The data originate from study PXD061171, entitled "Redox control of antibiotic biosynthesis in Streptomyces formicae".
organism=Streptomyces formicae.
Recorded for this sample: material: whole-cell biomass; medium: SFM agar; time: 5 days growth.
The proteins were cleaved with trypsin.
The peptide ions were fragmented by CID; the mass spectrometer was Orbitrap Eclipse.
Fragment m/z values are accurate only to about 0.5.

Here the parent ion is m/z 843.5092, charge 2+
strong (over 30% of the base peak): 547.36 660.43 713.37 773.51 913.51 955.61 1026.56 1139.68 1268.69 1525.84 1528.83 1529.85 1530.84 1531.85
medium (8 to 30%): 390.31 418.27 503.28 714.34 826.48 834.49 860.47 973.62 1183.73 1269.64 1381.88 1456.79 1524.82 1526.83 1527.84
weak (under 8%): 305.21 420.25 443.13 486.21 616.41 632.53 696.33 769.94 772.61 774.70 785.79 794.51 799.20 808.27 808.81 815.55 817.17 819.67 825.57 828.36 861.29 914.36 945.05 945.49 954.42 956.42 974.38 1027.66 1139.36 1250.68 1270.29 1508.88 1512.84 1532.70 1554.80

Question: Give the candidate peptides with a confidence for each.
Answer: (tmtpro)-IELLSIPLPSSGR, near certain, 99%

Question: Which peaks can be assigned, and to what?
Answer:
- 390.31: a1
- 418.27: b1
- 486.21: y5-NH3
- 503.28: y5
- 547.36: b2
- 616.41: y6
- 632.53: a3
- 660.43: b3
- 696.33: y7-NH3
- 713.37: y7
- 714.34: y7 isotope
- 773.51: b4
- 774.70: b4 isotope
- 826.48: y8
- 834.49: precursor-H2O++
- 860.47: b5
- 861.29: b5 isotope
- 913.51: y9
- 914.36: y9 isotope
- 955.61: b6-H2O
- 956.42: b6-H2O isotope
- 973.62: b6
- 1026.56: y10
- 1027.66: y10 isotope
- 1139.68: y11
- 1183.73: b8
- 1250.68: y12-H2O
- 1268.69: y12
- 1269.64: y12 isotope